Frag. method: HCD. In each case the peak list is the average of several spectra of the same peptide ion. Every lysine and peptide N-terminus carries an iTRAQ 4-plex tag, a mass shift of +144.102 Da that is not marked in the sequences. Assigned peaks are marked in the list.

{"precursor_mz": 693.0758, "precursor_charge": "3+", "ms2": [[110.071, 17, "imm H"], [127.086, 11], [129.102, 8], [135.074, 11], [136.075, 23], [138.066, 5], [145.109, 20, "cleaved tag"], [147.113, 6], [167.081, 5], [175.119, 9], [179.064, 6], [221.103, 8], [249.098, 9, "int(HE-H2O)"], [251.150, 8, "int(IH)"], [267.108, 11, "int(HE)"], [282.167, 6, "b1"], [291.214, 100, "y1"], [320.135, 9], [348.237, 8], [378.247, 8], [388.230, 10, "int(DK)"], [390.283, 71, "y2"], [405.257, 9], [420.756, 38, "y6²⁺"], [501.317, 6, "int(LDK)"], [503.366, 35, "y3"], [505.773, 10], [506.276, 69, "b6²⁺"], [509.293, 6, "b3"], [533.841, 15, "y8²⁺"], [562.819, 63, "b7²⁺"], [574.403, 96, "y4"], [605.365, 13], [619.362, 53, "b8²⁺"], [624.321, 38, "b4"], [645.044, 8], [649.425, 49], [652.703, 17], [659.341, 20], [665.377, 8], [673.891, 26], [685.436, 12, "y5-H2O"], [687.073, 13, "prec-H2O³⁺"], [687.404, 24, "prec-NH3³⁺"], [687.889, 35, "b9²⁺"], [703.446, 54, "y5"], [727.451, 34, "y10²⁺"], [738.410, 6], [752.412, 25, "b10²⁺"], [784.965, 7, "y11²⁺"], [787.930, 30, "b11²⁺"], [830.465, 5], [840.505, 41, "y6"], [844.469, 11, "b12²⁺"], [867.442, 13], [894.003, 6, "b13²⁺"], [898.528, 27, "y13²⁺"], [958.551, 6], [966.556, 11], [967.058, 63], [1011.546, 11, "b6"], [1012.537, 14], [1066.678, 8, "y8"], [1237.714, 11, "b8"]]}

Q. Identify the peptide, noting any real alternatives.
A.
  HNLDKDLIHEAIVK [0.99]

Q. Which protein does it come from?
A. Adenosine deaminase (ADA, Q8IJA9), residues 141 to 154.

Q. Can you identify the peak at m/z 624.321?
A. m/z 624.321 is b4: the first 4 residues (HNLD), charge 1+.

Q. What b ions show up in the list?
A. b1, b3, b4, b6, b7, b8, b9, b10, b11, b12 and b13.